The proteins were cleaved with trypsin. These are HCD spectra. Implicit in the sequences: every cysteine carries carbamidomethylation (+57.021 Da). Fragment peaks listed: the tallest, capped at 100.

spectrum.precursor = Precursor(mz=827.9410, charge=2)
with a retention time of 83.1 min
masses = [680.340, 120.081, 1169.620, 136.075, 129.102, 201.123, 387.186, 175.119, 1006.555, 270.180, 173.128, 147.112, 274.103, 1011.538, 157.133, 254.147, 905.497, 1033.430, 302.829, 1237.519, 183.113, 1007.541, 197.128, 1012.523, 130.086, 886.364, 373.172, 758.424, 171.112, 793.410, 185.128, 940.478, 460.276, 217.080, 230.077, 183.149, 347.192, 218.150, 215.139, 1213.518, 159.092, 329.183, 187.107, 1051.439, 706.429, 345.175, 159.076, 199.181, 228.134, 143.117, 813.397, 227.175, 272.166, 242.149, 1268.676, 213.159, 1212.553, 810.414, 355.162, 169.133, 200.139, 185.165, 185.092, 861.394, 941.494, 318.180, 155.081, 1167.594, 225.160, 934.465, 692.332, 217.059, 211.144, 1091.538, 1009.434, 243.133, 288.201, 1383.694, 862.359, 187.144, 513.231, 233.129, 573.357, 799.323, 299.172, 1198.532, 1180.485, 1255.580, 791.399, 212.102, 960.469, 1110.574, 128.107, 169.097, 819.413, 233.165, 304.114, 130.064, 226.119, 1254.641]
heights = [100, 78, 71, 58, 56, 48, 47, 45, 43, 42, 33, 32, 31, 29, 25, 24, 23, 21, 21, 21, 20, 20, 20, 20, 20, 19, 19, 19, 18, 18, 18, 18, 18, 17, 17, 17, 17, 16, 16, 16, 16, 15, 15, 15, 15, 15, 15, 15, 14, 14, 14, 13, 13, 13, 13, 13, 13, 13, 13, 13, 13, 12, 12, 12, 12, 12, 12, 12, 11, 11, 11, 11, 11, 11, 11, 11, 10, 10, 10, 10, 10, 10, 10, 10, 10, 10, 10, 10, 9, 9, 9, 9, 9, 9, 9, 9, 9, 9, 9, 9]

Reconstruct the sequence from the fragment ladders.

The precursor ion (m/z 827.9410, charge 2+) has a neutral mass of 1653.867 Da.

The y ions, taken from the C-terminus, build up from water plus a proton (19.018):
y1 147.112: +128.094 = K
y2 218.150: +71.038 = A
y3 347.192: +129.042 = E
y4 460.276: +113.084 = L/I
y5 573.357: +113.081 = L/I
y 905.497: +332.140 = an unassigned stretch
y 1006.555: +101.058 = T
y 1169.620: +163.065 = Y
y 1268.676: +99.056 = V
y 1383.694: +115.018 = D
Intact peptide (MH+) less the final y ion: 271.18 = an unassigned stretch

b series from the N-terminal end, starting value H+ (1.007):
b2 201.123: +200.116 = a gap that could be L/I + S, or T + V
b 387.186: +186.063 = a gap that could be W, or A + D, or E + G

Between the cleavages of b 201.123 and y 1383.694, by the precursor mass: 71.07 = A

What the steps support is (200.116 Da)ADVYT(332.140 Da)LLEAK; they leave the rest open. Leu and Ile weigh the same, so both are written L.

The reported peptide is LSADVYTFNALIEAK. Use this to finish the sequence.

LS weighs 200.116, for the gap of 200.116.
FNA weighs 332.148, for the gap of 332.140.
Total: 1653.861 Da calculated, 1653.867 Da from the precursor.

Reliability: very strong
What each peak is: 120.081: Imm-F, 129.102: y1-H2O, 130.086: y1-NH3, 136.075: Imm-Y, 147.112: y1, 173.128: a2, 183.113: b2-H2O, 200.139: y2-H2O, 201.123: b2, 218.150: y2, 254.147: b3-H2O, 274.103: int. SAD, 299.172: int. NAL, 329.183: y3-H2O, 347.192: y3, 373.172: int. SADV, 387.186: b4, 460.276: y4, 573.357: y5, 819.413: precursor-NH3 2+, 905.497: y8, 1006.555: y9, 1169.620: y10, 1268.676: y11, 1383.694: y12